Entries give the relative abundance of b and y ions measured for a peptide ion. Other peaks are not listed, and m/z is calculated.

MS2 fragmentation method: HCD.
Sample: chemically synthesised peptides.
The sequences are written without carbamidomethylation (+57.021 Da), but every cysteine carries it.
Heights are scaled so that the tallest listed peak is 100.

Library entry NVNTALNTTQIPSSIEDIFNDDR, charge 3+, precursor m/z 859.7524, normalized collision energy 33
175.119 17 y1
214.119 21 b2
290.146 28 y2
328.162 3 b3
405.173 5 y3
429.209 4 b4
500.246 10 b5
519.216 11 y4
613.330 11 b6
666.284 35 y5
704.323 16 y12^2+
727.373 5 b7
779.368 24 y6
828.421 8 b8
894.395 25 y7
929.469 3 b9
1023.438 36 y8
1039.505 5 y18^2+
1057.527 8 b10
1136.522 11 y9
1170.611 4 b11
1223.554 16 y10
1310.586 22 y11
1407.639 100 y12
1520.723 4 y13

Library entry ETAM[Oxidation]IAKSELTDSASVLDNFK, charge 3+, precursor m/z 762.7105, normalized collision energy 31
147.113 60 y1
231.098 9 b2
294.181 35 y2
302.135 10 b3
381.197 1 b7^2+
408.224 41 y3
523.251 58 y4
562.254 14 b5
636.335 60 y5
735.404 32 y6
822.436 88 y7
848.418 3 b8
882.440 1 b17^2+
893.473 62 y8
977.461 2 b9
980.505 73 y9
1028.517 3 y19^2+
1095.532 100 y10
1196.579 95 y11
1309.663 30 y12

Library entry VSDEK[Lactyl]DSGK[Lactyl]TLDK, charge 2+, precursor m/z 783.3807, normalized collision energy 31
147.113 62 y1
187.108 17 b2
262.140 27 y2
302.135 17 b3
375.224 36 y3
431.177 21 b4
476.271 33 y4
568.296 14 y9^2+
596.272 3 b10^2+
631.293 16 b5
632.817 12 y10^2+
676.388 12 y5
690.330 20 y11^2+
733.409 49 y6
733.846 4 y12^2+
746.320 6 b6
820.441 57 y7
833.352 4 b7
935.468 100 y8
1135.584 27 y9
1191.538 1 b10
1264.627 12 y10
1304.622 3 b11
1379.654 11 y11
1419.649 4 b12
1466.686 24 y12

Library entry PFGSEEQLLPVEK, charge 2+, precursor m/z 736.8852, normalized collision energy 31
147.113 11 y1
245.128 24 b2
276.155 19 y2
302.150 14 b3
375.224 4 y3
389.182 7 b4
472.277 100 y4
518.225 7 b5
585.361 18 y5
647.267 7 b6
688.359 1 y12^2+
698.445 7 y6
775.326 9 b7
826.503 5 y7
888.410 16 b8
955.546 8 y8
1001.494 11 b9
1084.589 4 y9
1171.620 5 y10
1197.615 1 b11
1228.642 25 y11
1326.658 1 b12
1375.710 10 y12

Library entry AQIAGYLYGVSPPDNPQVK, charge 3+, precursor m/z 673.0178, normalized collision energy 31
147.113 86 y1
200.103 100 b2
246.181 2 y2
313.187 35 b3
374.240 1 y3
384.224 13 b4
399.211 46 y7^2+
447.738 72 y8^2+
471.293 40 y4
491.254 20 y9^2+
569.299 4 y11^2+
585.336 12 y5
604.309 19 b6
700.362 8 y6
707.372 13 y13^2+
797.415 23 y7
880.456 10 b8
894.468 81 y8
909.475 2 y17^2+
981.500 34 y9
1300.653 3 y12

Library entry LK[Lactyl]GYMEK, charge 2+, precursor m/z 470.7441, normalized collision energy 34
147.113 44 y1
276.155 31 y2
314.207 18 b2
371.229 14 b3
407.196 32 y3
414.202 11 y6^2+
534.292 6 b4
570.259 12 y4
627.281 100 y5
827.397 74 y6

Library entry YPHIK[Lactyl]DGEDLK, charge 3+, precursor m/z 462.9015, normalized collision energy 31
147.113 100 y1
260.197 70 y2
261.123 9 b2
281.148 2 y5^2+
356.195 12 b5^2+
375.224 24 y3
398.182 12 b3
413.708 5 b6^2+
442.219 10 b7^2+
495.261 2 y8^2+
504.266 8 y4
511.266 15 b4
561.288 21 y5
563.791 24 y9^2+
612.317 55 y10^2+
676.315 30 y6
711.382 5 b5
826.409 5 b6
876.431 13 y7
883.431 2 b7
989.515 17 y8
1012.473 1 b8
1126.574 1 y9
1127.500 2 b9

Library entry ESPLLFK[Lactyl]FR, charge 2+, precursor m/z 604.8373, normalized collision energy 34
175.119 10 y1
217.082 4 b2
314.135 2 b3
322.187 10 y2
335.190 1 y4^2+
391.732 1 y5^2+
427.219 2 b4
496.800 14 y7^2+
517.781 1 b8^2+
522.303 27 y3
669.372 93 y4
782.456 100 y5
895.540 38 y6
992.593 31 y7
1079.625 1 y8